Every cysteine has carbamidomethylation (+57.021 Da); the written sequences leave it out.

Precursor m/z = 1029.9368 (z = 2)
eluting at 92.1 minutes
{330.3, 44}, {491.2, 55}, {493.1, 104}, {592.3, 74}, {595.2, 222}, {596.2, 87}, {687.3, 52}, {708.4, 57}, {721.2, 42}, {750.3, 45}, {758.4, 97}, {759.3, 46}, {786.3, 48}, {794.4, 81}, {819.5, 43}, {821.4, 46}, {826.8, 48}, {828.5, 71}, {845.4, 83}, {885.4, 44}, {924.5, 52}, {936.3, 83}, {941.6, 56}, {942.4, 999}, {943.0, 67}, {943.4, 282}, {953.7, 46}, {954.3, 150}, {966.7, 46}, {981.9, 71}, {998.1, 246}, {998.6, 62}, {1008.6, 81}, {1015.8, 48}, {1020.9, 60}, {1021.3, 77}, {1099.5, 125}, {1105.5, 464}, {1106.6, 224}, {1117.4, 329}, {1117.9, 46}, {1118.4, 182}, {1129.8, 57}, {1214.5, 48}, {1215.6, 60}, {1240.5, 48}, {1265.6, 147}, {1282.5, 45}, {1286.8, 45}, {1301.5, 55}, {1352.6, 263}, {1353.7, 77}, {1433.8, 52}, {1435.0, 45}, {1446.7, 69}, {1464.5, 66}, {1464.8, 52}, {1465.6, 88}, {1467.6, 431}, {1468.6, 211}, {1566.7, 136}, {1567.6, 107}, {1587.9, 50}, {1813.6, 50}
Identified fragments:
330.3: b3
491.2: y4-NH3
592.3: b5
595.2: y5
596.2: y5 isotope
758.4: y6
759.3: y6 isotope
794.4: b7
828.5: y7-NH3
845.4: y7
924.5: y8-H2O
936.3: b8-H2O
942.4: y8
954.3: b8
1020.9: prec-H2O^2
1099.5: b9-H2O
1105.5: y9
1106.6: y9 isotope
1117.4: b9
1214.5: b10
1265.6: y10
1301.5: b11
1352.6: y11
1353.7: y11 isotope
1446.7: b12-H2O
1467.6: y12
1468.6: y12 isotope
1566.7: y13
1567.6: y13 isotope
1813.6: b15
Candidate: TDLYVDSCYPSYSFDAR, probability 99%
Mods: only the fixed ones
Monoisotopic mass: 2057.8677 Da
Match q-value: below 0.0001
Neutral mass: 2057.859 Da
Residues the ladder does not order: T1-L3, S13-D15, A16-R17

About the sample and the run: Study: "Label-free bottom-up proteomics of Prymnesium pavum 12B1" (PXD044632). The sample was taken from Prymnesium parvum. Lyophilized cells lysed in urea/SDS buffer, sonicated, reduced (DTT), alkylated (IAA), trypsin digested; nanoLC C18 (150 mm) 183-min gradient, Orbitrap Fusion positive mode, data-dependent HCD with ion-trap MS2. The sample: strain: 12B1; material: lyophilized cell pellet; extract: tryptic peptides (urea/SDS lysate). The digestion used trypsin. The fragmentation method was CID, and the measurements were made on Orbitrap Fusion. Fragment tolerance: 0.5 m/z.